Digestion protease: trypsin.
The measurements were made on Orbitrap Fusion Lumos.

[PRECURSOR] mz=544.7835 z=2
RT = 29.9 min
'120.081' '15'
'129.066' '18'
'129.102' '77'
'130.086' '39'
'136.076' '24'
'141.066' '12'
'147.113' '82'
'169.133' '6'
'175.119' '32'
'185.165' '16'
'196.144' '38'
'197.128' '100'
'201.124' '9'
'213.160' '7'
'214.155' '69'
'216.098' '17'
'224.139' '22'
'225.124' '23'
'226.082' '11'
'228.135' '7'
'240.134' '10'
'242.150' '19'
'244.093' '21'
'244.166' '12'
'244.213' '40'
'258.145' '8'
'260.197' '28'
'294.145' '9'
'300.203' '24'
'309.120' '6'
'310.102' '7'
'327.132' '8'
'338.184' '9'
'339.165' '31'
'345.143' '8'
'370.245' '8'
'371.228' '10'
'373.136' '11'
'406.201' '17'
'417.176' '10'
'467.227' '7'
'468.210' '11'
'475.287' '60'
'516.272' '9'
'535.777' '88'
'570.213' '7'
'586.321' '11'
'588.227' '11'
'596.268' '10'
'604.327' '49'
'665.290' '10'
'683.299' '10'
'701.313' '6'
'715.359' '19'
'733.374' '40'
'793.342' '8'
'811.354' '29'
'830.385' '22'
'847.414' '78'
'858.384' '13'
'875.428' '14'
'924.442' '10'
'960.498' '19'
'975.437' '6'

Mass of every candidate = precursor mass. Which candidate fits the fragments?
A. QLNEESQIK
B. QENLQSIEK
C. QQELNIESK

A
Matched b and y ions stand at 9 for A, 3 for B and 2 for C.

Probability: 99%
Labelled peaks:
* 147.113 = y1
* 260.197 = y2
* 475.287 = y4
* 604.327 = y5
* 733.374 = y6
* 847.414 = y7
* 960.498 = y8
* 242.150 = b2
* 701.313 = b6
* 129.102 = y1-18
* 130.086 = y1-17
* 370.245 = y3-18
* 371.228 = y3-17
* 586.321 = y5-18
* 715.359 = y6-18
* 830.385 = y7-17
* 224.139 = b2-18
* 225.124 = b2-17
* 338.184 = b3-18
* 339.165 = b3-17
* 467.227 = b4-18
* 468.210 = b4-17
* 596.268 = b5-18
* 683.299 = b6-18
* 811.354 = b7-18
* 924.442 = b8-18
* 214.155 = a2
* 535.777 = prec-18^2
* 216.098 = internal-SQ
* 226.082 = internal-NE-18
* 228.135 = internal-LN
* 244.093 = internal-NE
* 327.132 = internal-ESQ-18
* 345.143 = internal-ESQ
* 373.136 = internal-NEE